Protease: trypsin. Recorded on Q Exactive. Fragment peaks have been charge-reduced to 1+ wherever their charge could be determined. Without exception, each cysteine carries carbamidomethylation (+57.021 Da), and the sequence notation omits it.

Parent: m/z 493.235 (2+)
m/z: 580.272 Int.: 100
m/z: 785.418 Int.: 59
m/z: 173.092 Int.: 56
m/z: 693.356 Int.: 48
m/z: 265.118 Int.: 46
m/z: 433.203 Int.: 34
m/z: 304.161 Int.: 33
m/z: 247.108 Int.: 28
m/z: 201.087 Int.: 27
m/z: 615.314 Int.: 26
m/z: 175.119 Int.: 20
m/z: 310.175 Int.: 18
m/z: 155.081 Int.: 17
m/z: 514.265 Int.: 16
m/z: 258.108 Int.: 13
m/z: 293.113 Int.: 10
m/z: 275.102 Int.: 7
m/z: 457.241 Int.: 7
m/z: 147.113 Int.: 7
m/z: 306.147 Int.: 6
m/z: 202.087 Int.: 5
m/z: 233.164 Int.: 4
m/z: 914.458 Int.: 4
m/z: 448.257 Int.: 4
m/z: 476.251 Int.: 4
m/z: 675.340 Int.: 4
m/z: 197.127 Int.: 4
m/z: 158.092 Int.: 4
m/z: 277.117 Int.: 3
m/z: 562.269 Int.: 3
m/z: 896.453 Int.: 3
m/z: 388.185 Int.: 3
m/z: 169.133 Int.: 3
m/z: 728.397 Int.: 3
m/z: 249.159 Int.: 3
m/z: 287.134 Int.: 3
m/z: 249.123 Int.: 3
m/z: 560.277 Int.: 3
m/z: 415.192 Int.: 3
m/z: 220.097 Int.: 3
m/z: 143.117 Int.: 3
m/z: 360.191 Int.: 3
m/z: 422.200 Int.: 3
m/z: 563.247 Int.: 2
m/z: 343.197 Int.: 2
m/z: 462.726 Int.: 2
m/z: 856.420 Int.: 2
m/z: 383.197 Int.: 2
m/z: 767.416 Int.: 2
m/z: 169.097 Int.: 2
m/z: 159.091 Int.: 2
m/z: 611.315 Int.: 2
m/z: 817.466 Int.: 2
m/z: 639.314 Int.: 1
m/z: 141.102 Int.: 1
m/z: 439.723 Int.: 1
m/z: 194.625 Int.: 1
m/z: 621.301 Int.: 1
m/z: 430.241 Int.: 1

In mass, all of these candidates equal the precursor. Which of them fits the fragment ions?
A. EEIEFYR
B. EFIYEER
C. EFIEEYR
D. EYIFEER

D fits best. A count of matched b and y ions gives 2 for A, 5 for B, 3 for C and 7 for D.

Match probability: 0.99
Fragment ions:
y4: 580.27
y5: 693.36
a2: 265.12
y3: 433.20
y2: 304.16
y1: 175.12
b2: 293.11
b2-H2O: 275.10
y5-H2O: 675.34
y1-NH3: 158.09
internal FE: 277.12
b3-H2O: 388.19
y2-NH3: 287.13
internal FE-CO: 249.12
y3-H2O: 415.19
y4-NH3: 563.25
y6: 856.42